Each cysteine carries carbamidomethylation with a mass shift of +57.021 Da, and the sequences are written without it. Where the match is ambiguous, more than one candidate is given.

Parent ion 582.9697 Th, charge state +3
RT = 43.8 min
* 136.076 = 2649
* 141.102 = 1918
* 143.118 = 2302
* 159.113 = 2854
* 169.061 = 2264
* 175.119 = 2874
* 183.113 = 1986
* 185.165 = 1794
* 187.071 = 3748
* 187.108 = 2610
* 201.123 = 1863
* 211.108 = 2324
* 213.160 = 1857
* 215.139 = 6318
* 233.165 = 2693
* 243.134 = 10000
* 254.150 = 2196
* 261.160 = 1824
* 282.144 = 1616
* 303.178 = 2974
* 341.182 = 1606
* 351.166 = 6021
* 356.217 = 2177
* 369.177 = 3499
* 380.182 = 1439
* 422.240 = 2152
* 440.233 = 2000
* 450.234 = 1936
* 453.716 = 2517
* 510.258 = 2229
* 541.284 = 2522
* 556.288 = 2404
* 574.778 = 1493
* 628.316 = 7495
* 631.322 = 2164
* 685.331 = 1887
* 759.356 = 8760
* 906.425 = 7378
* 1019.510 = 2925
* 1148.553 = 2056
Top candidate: EGLSVLELFMSTHGAR
ID confidence: 0.99
Elemental formula: C76H123N21O24S; Calculated mass: 1745.8771 Da; Mass error: +5.8 ppm; Cleavages seen: 11 of 15; Neutral mass: 1745.887 Da; Residues the ladder does not order: E1-G2, L3-V5, G14-A15
What each peak is:
m/z 243.134: internal LE
m/z 759.356: y7
m/z 628.316: y6
m/z 906.425: y8
m/z 215.139: internal LE-CO
m/z 187.071: b2
m/z 369.177: b4-H2O
m/z 303.178: y3
m/z 1019.510: y9
m/z 175.119: y1
m/z 159.113: internal SV-CO
m/z 233.165: internal LF-CO
m/z 187.108: internal SV
m/z 541.284: y5
m/z 453.716: y8++
m/z 169.061: b2-H2O
m/z 510.258: y9++
m/z 356.217: internal LEL
m/z 631.322: y11++
m/z 1148.553: y10
m/z 440.233: y4
m/z 183.113: internal LS-H2O
m/z 201.123: internal LS
m/z 213.160: internal VL
m/z 261.160: internal LF
m/z 185.165: internal VL-CO
m/z 282.144: b3-H2O
m/z 574.778: y10++
m/z 380.182: y7++

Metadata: Digested with trypsin. For these measurements the instrument was Q Exactive and fragmentation was done by HCD.